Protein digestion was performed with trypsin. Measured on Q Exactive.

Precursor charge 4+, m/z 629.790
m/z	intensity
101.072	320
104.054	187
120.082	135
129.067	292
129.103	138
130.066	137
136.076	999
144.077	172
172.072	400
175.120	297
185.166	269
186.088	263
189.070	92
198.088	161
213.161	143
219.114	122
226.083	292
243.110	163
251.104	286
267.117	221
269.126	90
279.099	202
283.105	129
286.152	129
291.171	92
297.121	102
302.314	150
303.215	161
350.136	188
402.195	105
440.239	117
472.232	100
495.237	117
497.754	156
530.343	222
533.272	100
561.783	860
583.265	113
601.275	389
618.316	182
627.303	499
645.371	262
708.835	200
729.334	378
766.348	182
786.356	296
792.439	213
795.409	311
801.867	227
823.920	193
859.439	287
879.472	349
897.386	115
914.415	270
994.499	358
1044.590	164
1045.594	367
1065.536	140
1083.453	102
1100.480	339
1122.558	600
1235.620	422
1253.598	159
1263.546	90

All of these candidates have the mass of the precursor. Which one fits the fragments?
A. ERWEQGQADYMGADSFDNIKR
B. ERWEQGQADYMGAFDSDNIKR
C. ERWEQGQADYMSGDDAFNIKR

A = ERWEQGQADYMGADSFDNIKR.

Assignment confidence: 98%
Peak labels: 101.072 imm Q; 104.054 imm M; 120.082 imm F; 129.067 int. GA; 136.076 imm Y; 175.120 y1; 186.088 int. QG; 189.070 int. MG; 251.104 int. DY-CO; 269.126 b2-NH3; 279.099 int. DY; 286.152 b2; 303.215 y2; 350.136 int. ADY; 440.239 y7^2+; 472.232 b3; 497.754 y8^2+; 530.343 y4; 533.272 y9^2+; 561.783 y10^2+; 583.265 b4-H2O; 601.275 b4; 627.303 y11^2+; 645.371 y5; 708.835 y12^2+; 729.334 b5; 766.348 y13^2+; 786.356 b6; 792.439 y6; 801.867 y14^2+; 879.472 y7; 897.386 b7-NH3; 914.415 b7; 994.499 y8; 1065.536 y9; 1083.453 b9-NH3; 1100.480 b9; 1122.558 y10; 1253.598 y11; 1263.546 b10